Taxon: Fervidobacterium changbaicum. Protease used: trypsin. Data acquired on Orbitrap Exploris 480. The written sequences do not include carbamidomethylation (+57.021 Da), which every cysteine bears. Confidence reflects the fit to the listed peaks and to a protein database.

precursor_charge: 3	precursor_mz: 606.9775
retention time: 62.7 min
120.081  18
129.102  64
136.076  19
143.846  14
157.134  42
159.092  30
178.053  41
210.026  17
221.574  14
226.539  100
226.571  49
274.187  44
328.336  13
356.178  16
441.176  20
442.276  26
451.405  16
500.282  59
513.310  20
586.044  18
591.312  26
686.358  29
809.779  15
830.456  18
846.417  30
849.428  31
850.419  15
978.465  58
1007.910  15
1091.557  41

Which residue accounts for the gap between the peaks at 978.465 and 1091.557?
Gap 113.092: leucine or isoleucine (L/I), residue mass 113.084.

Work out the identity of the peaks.
500.282 is y4 | 978.465 is y7 | 274.187 is y2 | 1091.557 is y8 | 849.428 is y6 | 159.092 is immonium W | 686.358 is y5 | 591.312 is b5 | 136.076 is immonium Y | 120.081 is immonium F | 356.178 is b6-NH3++

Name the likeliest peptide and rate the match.
* KFESVHLEYWPEVR [very strong]

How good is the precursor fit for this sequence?
Compared with the calculated m/z (606.9773), the error amounts to +0.3 ppm.

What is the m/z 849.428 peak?
The peak at m/z 849.428 is assigned to y6, which represents the last 6 residues (YWPEVR), charge 1+.

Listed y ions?
y2, y4, y5, y6, y7 and y8.